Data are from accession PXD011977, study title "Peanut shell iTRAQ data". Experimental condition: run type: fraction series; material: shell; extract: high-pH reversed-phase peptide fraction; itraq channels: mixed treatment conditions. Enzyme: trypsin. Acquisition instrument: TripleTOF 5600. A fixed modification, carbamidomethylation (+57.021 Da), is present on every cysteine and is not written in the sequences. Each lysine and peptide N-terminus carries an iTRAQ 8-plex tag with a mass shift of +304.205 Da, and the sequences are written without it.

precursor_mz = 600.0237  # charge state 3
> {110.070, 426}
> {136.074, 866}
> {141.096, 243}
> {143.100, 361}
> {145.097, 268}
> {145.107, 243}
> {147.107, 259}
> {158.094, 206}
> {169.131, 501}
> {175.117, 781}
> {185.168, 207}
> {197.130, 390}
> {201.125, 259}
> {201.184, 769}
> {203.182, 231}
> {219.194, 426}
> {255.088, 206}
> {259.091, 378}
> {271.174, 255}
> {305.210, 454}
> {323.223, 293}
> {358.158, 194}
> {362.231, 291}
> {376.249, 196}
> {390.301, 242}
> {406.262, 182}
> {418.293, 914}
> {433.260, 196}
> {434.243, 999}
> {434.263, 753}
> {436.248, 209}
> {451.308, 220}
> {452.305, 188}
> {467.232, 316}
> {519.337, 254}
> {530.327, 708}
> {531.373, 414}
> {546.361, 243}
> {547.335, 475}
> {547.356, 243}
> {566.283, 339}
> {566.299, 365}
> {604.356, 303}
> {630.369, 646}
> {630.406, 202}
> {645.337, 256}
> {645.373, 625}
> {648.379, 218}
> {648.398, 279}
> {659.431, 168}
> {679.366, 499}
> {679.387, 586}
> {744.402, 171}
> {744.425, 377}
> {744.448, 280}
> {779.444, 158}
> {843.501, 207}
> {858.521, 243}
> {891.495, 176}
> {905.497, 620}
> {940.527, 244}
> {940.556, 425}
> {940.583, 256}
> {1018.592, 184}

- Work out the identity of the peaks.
  175.12,y1 +R
530.33,y4 +ELL
744.43,y6 +VN[Deamidated]
843.50,y7 +V
940.56,y8 +P
434.26,b1 +Q[Deamidated]
547.34,b2 +I
648.38,b3 +T
858.52,b5 +PL
158.09,y1-17
271.17,y2-17
630.37,b3-18
406.26,a1
519.34,a2
358.16,internal N[Deamidated]EL
305.21,tag ion

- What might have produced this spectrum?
  Q[Deamidated]ITPLPVVN[Deamidated]ELLR
Est. probability: 98%

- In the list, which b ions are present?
  b1, b2, b3 and b5.

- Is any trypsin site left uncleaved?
  No missed sites.